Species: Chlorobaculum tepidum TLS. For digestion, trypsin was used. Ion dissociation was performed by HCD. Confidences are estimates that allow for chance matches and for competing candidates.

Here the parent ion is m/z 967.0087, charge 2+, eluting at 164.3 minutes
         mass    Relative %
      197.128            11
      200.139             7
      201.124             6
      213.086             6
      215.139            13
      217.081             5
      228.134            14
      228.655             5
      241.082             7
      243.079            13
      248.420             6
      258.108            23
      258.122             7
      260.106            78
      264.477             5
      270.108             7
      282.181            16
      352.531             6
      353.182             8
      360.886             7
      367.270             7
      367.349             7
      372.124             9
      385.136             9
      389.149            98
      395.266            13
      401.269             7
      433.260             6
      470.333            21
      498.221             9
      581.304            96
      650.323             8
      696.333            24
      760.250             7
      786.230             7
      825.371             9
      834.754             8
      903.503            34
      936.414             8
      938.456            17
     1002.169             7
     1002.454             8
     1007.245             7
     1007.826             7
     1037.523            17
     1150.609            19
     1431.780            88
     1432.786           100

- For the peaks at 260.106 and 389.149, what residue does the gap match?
  The two peaks differ by 129.043; this matches glutamate (E), residue mass 129.043.

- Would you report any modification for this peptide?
  Yes, report deamidation on N12.

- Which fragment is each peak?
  {"581.304": "y5+", "696.333": "y6+", "825.371": "y7+", "938.456": "y8+", "1037.523": "y9+", "1150.609": "y10+", "1431.780": "y13+", "260.106": "b2+", "389.149": "b3+", "243.079": "b2-NH3+", "372.124": "b3-NH3+", "258.108": "int. QE", "282.181": "int. IPA", "395.266": "int. IPAI", "1432.786": "y13+ isotope"}

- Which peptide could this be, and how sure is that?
  MQEIPAILVLEN[Deamidated]GSVYR
Probability: 99%
Next best: n/a